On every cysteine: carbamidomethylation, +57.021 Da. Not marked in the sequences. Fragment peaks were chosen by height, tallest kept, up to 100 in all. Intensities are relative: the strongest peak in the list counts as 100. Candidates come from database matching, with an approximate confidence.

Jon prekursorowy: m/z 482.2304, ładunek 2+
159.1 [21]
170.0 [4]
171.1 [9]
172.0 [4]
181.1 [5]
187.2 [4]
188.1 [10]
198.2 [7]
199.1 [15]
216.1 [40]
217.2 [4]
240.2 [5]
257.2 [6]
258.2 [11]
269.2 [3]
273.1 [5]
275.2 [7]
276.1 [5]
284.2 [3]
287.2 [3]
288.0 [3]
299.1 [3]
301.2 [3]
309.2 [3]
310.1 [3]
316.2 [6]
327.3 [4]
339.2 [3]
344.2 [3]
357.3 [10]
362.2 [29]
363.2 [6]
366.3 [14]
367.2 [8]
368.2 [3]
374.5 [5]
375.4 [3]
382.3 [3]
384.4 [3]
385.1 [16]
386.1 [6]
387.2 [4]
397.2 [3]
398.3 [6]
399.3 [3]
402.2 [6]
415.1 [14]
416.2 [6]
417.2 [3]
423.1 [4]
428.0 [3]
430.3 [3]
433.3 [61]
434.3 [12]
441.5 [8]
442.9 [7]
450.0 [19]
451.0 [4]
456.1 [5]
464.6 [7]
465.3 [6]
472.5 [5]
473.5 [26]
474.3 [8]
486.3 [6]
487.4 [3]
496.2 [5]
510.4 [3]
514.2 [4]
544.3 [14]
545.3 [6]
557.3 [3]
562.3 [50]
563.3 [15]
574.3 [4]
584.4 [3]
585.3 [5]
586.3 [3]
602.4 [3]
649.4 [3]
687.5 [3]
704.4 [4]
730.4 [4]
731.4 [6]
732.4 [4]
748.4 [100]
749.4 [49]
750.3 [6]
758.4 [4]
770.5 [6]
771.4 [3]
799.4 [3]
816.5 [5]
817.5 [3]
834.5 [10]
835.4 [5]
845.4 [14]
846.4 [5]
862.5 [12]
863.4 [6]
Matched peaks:
- 748.4: y6
- 433.3: y4
- 562.3: y5
- 749.4: y6 isotope
- 216.1: b2
- 362.2: y3
- 473.5: precursor-H2O(2+)
- 159.1: immonium W
- 385.1: b3-NH3
- 199.1: b2-NH3
- 563.3: y5 isotope
- 544.3: y5-H2O
- 845.4: y7-NH3
- 862.5: y7
- 434.3: y4 isotope
- 258.2: y2-NH3
- 188.1: a2
- 275.2: y2
- 198.2: b2-H2O
- 731.4: y6-NH3
- 863.4: y7 isotope
- 402.2: b3
- 257.2: y2-H2O
- 386.1: b3-NH3 isotope
- 363.2: y3 isotope
- 846.4: y7-NH3 isotope
- 585.3: b5-NH3
- 514.2: b4-NH3
- 730.4: y6-H2O
- 602.4: b5
- 799.4: b7-H2O
- 344.2: y3-H2O
Proposed peptide: TNWEASQK [0.99]
Modified residues: none
Elemental formula: C41H62N12O15
Calculated mass: 962.4458 Da
Share of listed intensity explained: 63%
Bonds covered: 6 of 7
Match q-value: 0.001
Residues whose order the peaks leave open: Q7-K8

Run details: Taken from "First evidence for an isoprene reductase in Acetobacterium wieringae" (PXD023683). Experimental condition: organism: enrichment culture (Acetobacterium wieringae and Comamonas sp.); material: cells; medium: H2/bicarbonate minimal medium; treatment: isoprene; time: 10 days. The proteins had been digested by trypsin. The peptide ions were fragmented by HCD; the mass spectrometer was Orbitrap Fusion Lumos. Expect fragment mass errors of up to 0.5 m/z.